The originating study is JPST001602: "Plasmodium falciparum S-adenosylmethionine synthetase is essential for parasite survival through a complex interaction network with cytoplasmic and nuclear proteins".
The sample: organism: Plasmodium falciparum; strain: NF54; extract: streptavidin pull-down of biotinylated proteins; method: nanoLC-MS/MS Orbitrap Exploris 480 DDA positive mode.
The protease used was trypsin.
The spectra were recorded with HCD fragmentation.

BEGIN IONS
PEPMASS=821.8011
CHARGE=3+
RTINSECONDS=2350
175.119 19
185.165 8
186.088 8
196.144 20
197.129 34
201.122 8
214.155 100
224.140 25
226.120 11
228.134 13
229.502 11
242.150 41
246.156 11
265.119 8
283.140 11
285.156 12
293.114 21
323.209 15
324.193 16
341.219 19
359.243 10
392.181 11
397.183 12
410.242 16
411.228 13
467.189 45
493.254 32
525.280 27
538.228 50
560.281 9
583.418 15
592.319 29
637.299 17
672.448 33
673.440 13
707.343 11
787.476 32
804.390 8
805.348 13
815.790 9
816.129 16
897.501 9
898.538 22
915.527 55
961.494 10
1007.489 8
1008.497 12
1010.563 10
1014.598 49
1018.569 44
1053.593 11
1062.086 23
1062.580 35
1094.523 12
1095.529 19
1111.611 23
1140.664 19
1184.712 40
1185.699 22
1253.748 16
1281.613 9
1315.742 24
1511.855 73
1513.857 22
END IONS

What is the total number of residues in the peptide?
Length: 23 residues.

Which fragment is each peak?
175.119: y1 +R
359.243: y3 +AI
672.448: y6 +SLL
787.476: y7 +D
915.527: y8 +Q
1014.598: y9 +V
1184.712: y11 +GI
1315.742: y12 +M
1511.855: y14 +PV
1018.569: y19^2
1062.086: y20^2 +S
1111.611: y21^2 +V
242.150: b2 +QI
341.219: b3 +V
224.140: b2-H2O
323.209: b3-H2O
324.193: b3-NH3
410.242: b4-H2O
411.228: b4-NH3
214.155: a2
815.790: p-H2O^3
816.129: p-NH3^3
186.088: int(QG)
197.129: int(PV)
201.122: int(SL)
226.120: int(PQ)
228.134: int(VQ)
283.140: int(PQG)
397.183: int(PQGN)
525.280: int(PQGNK)
1062.580: y20^2 13C

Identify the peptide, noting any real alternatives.
- QIVSPQGNKPVMGIVQDSLLAIR: near certain, 99%

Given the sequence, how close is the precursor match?
From the calculated m/z, 821.7966, an error of +5.5 ppm follows.

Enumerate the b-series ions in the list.
b2 and b3.

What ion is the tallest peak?
The signal at m/z 214.155 corresponds to a2, namely the first 2 residues (QI), charge 1+, minus CO.

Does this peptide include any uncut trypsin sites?
No.